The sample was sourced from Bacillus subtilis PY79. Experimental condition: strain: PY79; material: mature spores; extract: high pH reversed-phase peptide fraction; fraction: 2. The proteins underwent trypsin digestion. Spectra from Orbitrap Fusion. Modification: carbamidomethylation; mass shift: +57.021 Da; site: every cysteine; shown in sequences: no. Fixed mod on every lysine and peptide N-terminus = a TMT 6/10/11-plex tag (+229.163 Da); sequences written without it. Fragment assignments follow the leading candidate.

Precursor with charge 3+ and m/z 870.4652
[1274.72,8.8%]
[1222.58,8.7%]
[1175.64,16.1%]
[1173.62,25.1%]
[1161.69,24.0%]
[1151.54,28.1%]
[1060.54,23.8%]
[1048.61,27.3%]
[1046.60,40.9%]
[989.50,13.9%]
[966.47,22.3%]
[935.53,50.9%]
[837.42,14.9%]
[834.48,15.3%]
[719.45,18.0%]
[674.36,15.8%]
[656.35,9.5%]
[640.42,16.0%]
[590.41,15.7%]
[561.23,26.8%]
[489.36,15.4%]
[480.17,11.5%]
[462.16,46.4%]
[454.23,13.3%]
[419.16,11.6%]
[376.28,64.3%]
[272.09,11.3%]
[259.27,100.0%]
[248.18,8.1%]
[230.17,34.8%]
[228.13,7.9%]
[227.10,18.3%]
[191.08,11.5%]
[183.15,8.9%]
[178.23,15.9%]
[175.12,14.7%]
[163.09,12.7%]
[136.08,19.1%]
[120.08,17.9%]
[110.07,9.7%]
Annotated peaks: 175.12 y1 +R, 1046.60 y10, 1175.64 y11 +E, 1274.72 y12 +V, 674.36 b4, 837.42 b5 +Y, 966.47 b6 +E, 1151.54 b8 +QG, 1222.58 b9 +A, 656.35 b4-H2O, 136.08 immonium Y, 230.17 intact tag
Putative peptide: DELSYEQGALVEPSAVALYAVR
Conf.: 90%
Mods: only the fixed ones | Mass error: +5.8 ppm | Intensity explained: 27% | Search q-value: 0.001 | Protein match: (R,R)-butanediol dehydrogenase (bdhA, O34788) | Position in protein: 141-162 | Species: Bacillus subtilis | Peptide ends: one end was not made by the enzyme | Order taken from the database: D1-S4, Q7-G8, P13-V21